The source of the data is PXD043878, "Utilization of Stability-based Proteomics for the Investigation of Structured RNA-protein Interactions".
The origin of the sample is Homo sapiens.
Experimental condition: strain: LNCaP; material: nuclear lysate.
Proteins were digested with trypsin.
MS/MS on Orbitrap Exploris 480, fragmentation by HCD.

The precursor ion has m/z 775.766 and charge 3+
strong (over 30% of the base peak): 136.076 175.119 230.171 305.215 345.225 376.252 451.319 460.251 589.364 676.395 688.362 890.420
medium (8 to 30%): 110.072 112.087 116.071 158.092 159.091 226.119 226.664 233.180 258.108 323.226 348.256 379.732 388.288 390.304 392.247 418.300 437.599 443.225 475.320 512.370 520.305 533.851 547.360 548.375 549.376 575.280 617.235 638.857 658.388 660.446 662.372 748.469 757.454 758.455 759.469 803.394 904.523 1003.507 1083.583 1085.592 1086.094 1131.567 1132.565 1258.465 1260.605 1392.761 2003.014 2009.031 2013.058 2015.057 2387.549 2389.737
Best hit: [+304.2071]-SQLK[+304.2071]EQISDIDDAVR
Certainty: 99%
PTMs: a TMTpro tag on the N-terminus and a TMTpro tag on K4
Chemical formula: C87[13C]14H171N23[15N]4O34
Monoisotopic mass: 2324.2833 Da
Matched intensity: 41%
Neutral mass: 2324.276 Da
Stretches of unproven order: L3-K4, A13-V14
Peak identities:
175.119	y1 +R
345.225	y3 +AV
460.251	y4 +D
575.280	y5 +D
688.362	y6 +I
803.394	y7 +D
890.420	y8 +S
1003.507	y9 +I
1131.567	y10 +Q
1260.605	y11 +E
392.247	b1 +[+304.2071]-S
520.305	b2 +Q
158.092	y1-NH3
443.225	y4-NH3
589.364	b5-NH3++
112.087	imm(R-NH3)
305.215	whole tag
1132.565	y10 isotope